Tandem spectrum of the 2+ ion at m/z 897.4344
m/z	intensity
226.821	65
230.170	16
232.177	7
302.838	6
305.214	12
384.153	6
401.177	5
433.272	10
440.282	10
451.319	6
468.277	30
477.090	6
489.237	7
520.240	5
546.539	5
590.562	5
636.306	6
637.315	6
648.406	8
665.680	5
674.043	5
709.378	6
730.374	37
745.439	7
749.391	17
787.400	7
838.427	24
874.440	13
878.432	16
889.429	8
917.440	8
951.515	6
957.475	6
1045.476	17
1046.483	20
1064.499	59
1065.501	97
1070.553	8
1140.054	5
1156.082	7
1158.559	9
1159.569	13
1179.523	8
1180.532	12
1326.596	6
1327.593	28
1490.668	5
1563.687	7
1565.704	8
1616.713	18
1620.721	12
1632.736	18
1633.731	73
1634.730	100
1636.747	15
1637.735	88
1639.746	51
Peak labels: 489.237 is y4 | 636.306 is y5 | 749.391 is y6 | 878.432 is y7 | 1064.499 is y9 | 1179.523 is y10 | 1326.596 is y11 | 468.277 is b1 | 730.374 is b3 | 787.400 is b4 | 1045.476 is b6 | 1158.559 is b7 | 401.177 is y3-NH3 | 1046.483 is y9-H2O | 440.282 is a1 | 305.214 is whole tag
Rank 1: (+304.21)-YFN(+0.98)GEELFANER
ID confidence: near certain, 99%
Formula: C75[13C]7H117N17[15N]2O26 | Theoretical neutral mass: 1792.8593 Da | Bond coverage: 8 of 11 | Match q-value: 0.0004 | Taxon: Bdellovibrio bacteriovorus | Precursor neutral mass: 1792.854 Da

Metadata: Enzyme: trypsin. Data acquired on Orbitrap Fusion Lumos.